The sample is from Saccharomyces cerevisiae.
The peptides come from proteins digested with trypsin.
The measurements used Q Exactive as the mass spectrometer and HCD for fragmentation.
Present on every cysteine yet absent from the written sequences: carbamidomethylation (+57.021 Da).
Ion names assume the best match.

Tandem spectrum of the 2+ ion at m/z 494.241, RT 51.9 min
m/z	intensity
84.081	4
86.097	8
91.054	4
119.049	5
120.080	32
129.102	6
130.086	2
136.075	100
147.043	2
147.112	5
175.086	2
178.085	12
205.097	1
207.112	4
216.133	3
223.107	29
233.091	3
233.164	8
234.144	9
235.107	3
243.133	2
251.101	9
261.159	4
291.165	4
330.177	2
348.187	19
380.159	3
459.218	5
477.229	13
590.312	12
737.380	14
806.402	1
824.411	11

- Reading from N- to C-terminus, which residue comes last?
  It is lysine (K).

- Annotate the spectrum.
  * 147.11 = y(1)
* 234.14 = y(2)
* 291.17 = y(3)
* 348.19 = y(4)
* 477.23 = y(5)
* 590.31 = y(6)
* 737.38 = y(7)
* 824.41 = y(8)
* 251.10 = b(2)
* 129.10 = y(1)-H2O
* 130.09 = y(1)-NH3
* 216.13 = y(2)-H2O
* 330.18 = y(4)-H2O
* 459.22 = y(5)-H2O
* 806.40 = y(8)-H2O
* 233.09 = b(2)-H2O
* 380.16 = b(3)-H2O
* 223.11 = a(2)
* 207.11 = internal SF-CO
* 233.16 = internal FL-CO
* 235.11 = internal SF
* 243.13 = internal LE
* 261.16 = internal FL
* 84.08 = immonium K-NH3
* 86.10 = immonium L/I
* 120.08 = immonium F
* 136.08 = immonium Y

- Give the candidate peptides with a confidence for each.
  YSFLEGGSK
Probability correct: 0.99
Next best: none in contention

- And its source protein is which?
  3-isopropylmalate dehydratase (LEU1, P07264), residues 747 to 755.

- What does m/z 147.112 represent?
  Ion y(1) is the peak at m/z 147.112: the last residue (K), charge 1+.